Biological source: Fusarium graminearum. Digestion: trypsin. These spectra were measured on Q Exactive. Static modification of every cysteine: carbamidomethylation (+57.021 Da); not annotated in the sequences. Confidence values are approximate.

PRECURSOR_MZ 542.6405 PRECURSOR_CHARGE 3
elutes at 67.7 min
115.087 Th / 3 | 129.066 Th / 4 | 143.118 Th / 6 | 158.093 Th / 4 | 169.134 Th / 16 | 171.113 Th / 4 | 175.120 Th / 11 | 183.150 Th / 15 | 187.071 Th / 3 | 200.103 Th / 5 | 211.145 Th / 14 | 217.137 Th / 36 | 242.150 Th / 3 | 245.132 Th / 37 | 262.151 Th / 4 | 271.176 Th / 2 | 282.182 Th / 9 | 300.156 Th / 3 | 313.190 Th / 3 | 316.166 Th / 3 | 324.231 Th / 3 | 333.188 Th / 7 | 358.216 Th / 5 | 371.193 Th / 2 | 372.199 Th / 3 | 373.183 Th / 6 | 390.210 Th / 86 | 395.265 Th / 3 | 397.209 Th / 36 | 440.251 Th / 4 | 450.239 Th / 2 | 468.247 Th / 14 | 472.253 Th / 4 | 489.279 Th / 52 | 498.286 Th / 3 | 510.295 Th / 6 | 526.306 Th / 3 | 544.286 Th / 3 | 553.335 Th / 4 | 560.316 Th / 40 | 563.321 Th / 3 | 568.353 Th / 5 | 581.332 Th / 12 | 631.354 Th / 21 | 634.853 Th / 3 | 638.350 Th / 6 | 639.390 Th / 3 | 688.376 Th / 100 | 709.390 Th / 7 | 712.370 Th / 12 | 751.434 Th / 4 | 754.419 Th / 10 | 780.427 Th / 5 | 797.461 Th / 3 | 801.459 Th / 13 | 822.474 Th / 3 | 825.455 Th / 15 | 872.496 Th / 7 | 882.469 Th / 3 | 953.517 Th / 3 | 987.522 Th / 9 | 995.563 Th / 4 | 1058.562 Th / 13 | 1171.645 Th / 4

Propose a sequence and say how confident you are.
IMLPLADALGAAVGASR, very high, 99%

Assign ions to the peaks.
688.38 (y8+), 390.21 (y4+), 489.28 (y5+), 560.32 (y6+), 245.13 (b2+), 217.14 (a2+), 397.21 (int PLAD), 631.35 (y7+), 183.15 (int LP-CO), 825.46 (b8+), 211.15 (int LP), 468.25 (int PLADA), 1058.56 (y12+), 801.46 (y9+), 581.33 (int PLADAL), 175.12 (y1+), 754.42 (b7+), 987.52 (y11+), 282.18 (int PLA), 333.19 (y3+), 872.50 (y10+), 143.12 (int LG-CO), 373.18 (y4-NH3+), 200.10 (int GAA), 358.22 (b3+), 568.35 (b5+), 158.09 (y1-NH3+), 171.11 (int LG), 1171.65 (y13+), 472.25 (y5-NH3+), 995.56 (b10+), 262.15 (y2+), 129.07 (int GA), 313.19 (int ALGA), 242.15 (int ALG), 316.17 (y3-NH3+), 639.39 (b6+), 634.85 (y14++), 797.46 (a8+), 395.27 (int LPLA), 300.16 (int LAD), 187.07 (int AD), 372.20 (y4-H2O+), 324.23 (int LPL), 371.19 (int LADA)